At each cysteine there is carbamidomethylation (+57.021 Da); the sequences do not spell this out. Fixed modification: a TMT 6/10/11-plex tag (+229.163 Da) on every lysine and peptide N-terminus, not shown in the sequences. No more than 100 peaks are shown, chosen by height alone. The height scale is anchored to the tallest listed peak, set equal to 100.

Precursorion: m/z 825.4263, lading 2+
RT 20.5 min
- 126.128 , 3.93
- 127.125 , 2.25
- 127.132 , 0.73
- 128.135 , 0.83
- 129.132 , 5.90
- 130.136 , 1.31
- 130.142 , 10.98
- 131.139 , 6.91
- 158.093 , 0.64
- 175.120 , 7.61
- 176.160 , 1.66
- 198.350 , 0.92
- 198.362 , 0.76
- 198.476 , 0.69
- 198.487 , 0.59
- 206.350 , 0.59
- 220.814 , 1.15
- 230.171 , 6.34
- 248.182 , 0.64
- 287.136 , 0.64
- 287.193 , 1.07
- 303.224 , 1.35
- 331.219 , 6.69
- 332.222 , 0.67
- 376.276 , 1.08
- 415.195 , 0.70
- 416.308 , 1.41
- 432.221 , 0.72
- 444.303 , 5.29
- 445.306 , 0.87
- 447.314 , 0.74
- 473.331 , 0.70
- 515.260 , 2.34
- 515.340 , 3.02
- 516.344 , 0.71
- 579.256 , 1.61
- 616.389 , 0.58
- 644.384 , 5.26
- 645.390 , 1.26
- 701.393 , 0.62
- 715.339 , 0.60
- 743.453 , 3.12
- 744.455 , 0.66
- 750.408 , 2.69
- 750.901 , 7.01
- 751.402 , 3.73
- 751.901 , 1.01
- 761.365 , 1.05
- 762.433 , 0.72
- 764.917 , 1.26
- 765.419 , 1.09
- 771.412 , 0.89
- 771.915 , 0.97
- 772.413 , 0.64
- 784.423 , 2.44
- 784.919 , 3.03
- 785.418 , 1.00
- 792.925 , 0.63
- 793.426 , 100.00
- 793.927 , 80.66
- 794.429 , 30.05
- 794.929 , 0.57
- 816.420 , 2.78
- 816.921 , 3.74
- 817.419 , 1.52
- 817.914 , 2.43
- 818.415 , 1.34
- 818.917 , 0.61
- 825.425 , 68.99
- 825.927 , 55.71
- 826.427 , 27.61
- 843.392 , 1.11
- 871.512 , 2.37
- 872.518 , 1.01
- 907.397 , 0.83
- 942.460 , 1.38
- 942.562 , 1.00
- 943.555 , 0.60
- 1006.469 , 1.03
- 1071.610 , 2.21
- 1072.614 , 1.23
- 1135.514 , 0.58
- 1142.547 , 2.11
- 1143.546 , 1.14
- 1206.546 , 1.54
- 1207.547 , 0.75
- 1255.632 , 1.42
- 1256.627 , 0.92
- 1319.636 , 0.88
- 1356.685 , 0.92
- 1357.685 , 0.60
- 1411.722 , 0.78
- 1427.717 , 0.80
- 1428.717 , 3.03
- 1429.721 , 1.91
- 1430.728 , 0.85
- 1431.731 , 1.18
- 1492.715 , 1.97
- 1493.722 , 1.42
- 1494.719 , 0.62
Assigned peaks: 175.120: y1+ +R | 432.221: y3+ +QE | 579.256: y4+ +M[+15.9949] | 907.397: y7+ +QAE | 1006.469: y8+ +V | 1135.514: y9+ +E | 1206.546: y10+ +A | 1319.636: y11+ +I | 331.219: b1+ +T | 444.303: b2+ +I | 515.340: b3+ +A | 644.384: b4+ +E | 743.453: b5+ +V | 871.512: b6+ +Q | 158.093: y1-NH3+ | 287.136: y2-NH3+ | 415.195: y3-NH3+ | 515.260: y4-CH4SO+ | 715.339: y6-CH4SO+ | 1142.547: y10-CH4SO+ | 1255.632: y11-CH4SO+ | 303.224: a1+ | 416.308: a2+ | 616.389: a4+ | 793.426: prec-CH4SO++ | 816.420: prec-H2O++ | 825.425: prec++ | 230.171: tag ion | 126.128: tag reporter | 127.125: tag reporter | 127.132: tag reporter | 128.135: tag reporter | 129.132: tag reporter | 130.136: tag reporter | 130.142: tag reporter | 131.139: tag reporter | 332.222: b1+ 13C | 445.306: b2+ 13C | 516.344: b3+ 13C | 645.390: b4+ 13C | 744.455: b5+ 13C | 793.927: prec-CH4SO++ 13C | 794.429: prec-CH4SO++ 13C2 | 794.929: prec-CH4SO++ 13C3 | 816.921: prec-H2O++ 13C | 817.419: prec-H2O++ 13C2 | 817.914: prec-H2O++ 13C3 | 825.927: prec++ 13C | 826.427: prec++ 13C2 | 872.518: b6+ 13C | 1143.546: y10-CH4SO+ 13C | 1207.547: y10+ 13C | 1256.627: y11-CH4SO+ 13C
Match: TIAEVQAEM[+15.9949]QER (confidence 99%)
PTMs: oxidation on M9
Source protein: Polysaccharide export protein (DQK91_20355, A0A6P1ZE79)
Location: 86-97
Protein's organism: Oceanidesulfovibrio marinus
Residues the ladder does not order: A7-E8, Q10-E11

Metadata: The biological material was derived from Oceanidesulfovibrio marinus. Sample details: run type: fraction series; strain: CS1; material: cells. Digestion enzyme: trypsin. Measured on Q Exactive Plus (HCD).